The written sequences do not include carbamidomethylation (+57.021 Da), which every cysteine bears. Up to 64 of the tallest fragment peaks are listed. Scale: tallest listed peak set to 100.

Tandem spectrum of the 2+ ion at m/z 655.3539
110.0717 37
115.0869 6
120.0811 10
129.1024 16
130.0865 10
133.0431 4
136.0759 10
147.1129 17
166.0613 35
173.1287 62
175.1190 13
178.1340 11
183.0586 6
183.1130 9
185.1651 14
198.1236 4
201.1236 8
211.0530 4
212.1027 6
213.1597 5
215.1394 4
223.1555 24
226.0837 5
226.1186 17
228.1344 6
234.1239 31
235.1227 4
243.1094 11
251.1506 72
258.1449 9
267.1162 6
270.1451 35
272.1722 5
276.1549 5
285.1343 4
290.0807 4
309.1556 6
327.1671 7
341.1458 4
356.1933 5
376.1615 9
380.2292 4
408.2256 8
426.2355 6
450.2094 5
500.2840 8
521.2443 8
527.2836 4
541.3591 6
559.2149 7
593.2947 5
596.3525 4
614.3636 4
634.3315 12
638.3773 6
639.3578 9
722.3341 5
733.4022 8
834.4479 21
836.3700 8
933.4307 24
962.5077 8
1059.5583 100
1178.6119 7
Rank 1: LHPQTVIAGW[Dioxidation]R, probability 0.90
Chemical formula: C59H92N18O16 | Monoisotopic mass: 1308.6939 Da | Precursor error: -0.5 ppm | Intensity explained: 41% | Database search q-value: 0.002 | Stretches of unproven order: L1-H2, G9-W10
Peak identities: y9 at 1059.5583 | b2 at 251.1506 | imm(H) at 110.0717 | a2 at 223.1555 | y7 at 834.4479 | y1 at 175.1190 | y5 at 634.3315 | y2-NH3 at 376.1615 | y8 at 962.5077 | y4 at 521.2443 | y6 at 733.4022 | PQT internal at 327.1671 | y10-H2O at 1178.6119 | PQTV internal at 426.2355 | y5-NH3^2 at 309.1556 | y3 at 450.2094

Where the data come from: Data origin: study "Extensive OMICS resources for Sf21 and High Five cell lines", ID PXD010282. The study covers Spodoptera frugiperda and Trichoplusia ni. Peptides were produced with trypsin as the protease. Processing: isotope clusters collapsed and converted to charge 1; other peaks left as measured.